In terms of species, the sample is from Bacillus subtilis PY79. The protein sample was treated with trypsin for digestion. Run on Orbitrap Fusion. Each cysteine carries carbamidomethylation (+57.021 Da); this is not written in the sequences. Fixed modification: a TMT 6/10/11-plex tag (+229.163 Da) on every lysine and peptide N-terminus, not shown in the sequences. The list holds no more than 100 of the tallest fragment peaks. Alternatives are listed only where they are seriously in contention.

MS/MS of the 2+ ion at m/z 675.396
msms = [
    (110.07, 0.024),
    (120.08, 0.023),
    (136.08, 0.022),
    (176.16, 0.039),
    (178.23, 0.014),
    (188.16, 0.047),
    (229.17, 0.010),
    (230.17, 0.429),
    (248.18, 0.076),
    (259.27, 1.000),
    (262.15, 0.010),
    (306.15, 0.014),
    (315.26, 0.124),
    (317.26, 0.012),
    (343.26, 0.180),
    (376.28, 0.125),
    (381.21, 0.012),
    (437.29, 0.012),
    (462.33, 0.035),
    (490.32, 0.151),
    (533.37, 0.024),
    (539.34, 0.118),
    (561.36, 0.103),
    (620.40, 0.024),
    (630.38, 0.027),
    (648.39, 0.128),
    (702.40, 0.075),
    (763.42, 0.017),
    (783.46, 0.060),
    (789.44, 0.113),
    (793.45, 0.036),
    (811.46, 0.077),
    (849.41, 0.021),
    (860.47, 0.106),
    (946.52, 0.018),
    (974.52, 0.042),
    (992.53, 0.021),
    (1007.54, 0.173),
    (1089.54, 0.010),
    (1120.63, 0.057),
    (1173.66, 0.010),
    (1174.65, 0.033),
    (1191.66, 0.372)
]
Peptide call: LFASYYK
Certainty: very high, 99%
Not ruled out: none in contention
Molecular formula: C61[13C]8H102N10[15N]2O15
Calculated mass: 1348.7797 Da
Backbone bonds with an ion: 6 of 6
Source protein: Glutamate-1-semialdehyde 2,1-aminomutase (hemL, P30949)
Location: 379-385
Protein's organism: Bacillus subtilis
Measured neutral mass: 1348.777 Da
Order not fixed by the main ion series: none
Peak identities: 376.28: y1, 539.34: y2, 702.40: y3, 789.44: y4, 860.47: y5, 1007.54: y6, 343.26: b1, 490.32: b2, 561.36: b3, 648.39: b4, 811.46: b5, 974.52: b6, 630.38: b4-H2O, 793.45: b5-H2O, 315.26: a1, 462.33: a2, 533.37: a3, 620.40: a4, 783.46: a5, 946.52: a6, 306.15: int(FAS), 120.08: Imm-F, 136.08: Imm-Y, 230.17: whole tag